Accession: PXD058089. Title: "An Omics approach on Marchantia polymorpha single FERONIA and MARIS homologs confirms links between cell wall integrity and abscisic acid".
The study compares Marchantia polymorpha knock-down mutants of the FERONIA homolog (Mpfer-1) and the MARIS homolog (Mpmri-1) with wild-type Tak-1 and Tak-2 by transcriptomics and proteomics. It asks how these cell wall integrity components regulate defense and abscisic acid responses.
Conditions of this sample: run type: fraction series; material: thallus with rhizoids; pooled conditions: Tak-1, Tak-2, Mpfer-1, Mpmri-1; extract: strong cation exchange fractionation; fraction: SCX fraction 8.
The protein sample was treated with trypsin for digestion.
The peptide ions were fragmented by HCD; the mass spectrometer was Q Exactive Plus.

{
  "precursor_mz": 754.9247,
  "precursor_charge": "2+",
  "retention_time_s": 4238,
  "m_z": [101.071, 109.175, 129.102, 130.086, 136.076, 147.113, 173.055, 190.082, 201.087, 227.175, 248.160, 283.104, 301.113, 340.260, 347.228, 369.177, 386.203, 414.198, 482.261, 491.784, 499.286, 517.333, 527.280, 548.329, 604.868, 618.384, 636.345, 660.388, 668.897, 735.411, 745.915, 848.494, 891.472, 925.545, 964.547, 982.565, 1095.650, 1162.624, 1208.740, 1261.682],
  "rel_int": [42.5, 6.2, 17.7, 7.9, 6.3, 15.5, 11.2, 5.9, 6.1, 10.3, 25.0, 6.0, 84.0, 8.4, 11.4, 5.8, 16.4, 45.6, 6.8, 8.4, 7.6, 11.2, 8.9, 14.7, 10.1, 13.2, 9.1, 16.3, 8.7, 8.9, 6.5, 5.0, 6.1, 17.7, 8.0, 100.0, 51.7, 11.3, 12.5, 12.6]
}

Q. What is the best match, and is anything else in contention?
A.
* GDQLLGGLHTGIVTK: near certain

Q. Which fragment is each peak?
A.
101.07,Q immonium
129.10,y1-H2O
130.09,y1-NH3
147.11,y1
173.06,b2
227.18,int LL
248.16,y2
283.10,b3-H2O
301.11,b3
347.23,y3
386.20,a4
414.20,b4
491.78,y10++
499.29,a5
517.33,y5
527.28,b5
548.33,y11++
604.87,y12++
618.38,y6
660.39,y13-NH3++
668.90,y13++
745.92,prec-H2O++
891.47,b9
925.55,y9
964.55,y10-H2O
982.57,y10
1095.65,y11
1162.62,b12
1208.74,y12
1261.68,b13

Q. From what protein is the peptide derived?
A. 2-isopropylmalate synthase (AXG93_1200s1730, A0A176WL07), residues 355 to 369.